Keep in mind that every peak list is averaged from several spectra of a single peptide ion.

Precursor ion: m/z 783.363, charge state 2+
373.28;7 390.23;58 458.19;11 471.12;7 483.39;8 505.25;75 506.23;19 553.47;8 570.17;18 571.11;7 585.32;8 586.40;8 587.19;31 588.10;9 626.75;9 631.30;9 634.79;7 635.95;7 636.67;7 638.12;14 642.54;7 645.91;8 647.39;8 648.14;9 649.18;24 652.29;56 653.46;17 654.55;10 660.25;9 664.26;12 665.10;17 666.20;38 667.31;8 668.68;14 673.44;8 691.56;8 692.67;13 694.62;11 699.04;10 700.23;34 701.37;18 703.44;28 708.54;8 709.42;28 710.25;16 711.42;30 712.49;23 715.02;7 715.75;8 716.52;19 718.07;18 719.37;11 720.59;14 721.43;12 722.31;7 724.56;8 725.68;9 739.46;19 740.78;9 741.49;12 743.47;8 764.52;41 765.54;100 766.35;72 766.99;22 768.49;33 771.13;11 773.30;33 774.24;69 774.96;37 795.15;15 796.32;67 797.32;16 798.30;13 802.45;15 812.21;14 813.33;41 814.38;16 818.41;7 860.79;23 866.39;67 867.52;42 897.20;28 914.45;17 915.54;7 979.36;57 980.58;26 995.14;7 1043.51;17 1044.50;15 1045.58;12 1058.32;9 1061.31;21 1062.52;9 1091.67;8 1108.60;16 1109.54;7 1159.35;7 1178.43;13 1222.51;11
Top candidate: DNNNELITFDNTR
Reliability: 99%
Modified residues: none
Backbone bonds with an ion: 8 of 12
Order not fixed by the main ion series: D1-N3, N11-R13
Peak annotations: y(3)-NH3 = 373.28 | y(3) = 390.23 | b(4) = 458.19 | y(4) = 505.25 | y(4) isotope = 506.23 | b(5)-NH3 = 570.17 | b(5)-NH3 isotope = 571.11 | b(5) = 587.19 | b(5) isotope = 588.10 | y(5) = 652.29 | y(5) isotope = 653.46 | b(6) = 700.23 | b(6) isotope = 701.37 | precursor-H2O++ = 774.24 | b(7)-NH3 = 796.32 | b(7)-NH3 isotope = 797.32 | b(7) = 813.33 | b(7) isotope = 814.38 | y(7) = 866.39 | y(7) isotope = 867.52 | b(8) = 914.45 | b(8) isotope = 915.54 | y(8) = 979.36 | b(9)-H2O = 1043.51 | y(9) = 1108.60 | y(9) isotope = 1109.54 | y(10) = 1222.51

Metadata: The material is from Plasmodium falciparum. Dissociation method: CID. Fragment m/z values are accurate only to about 0.5.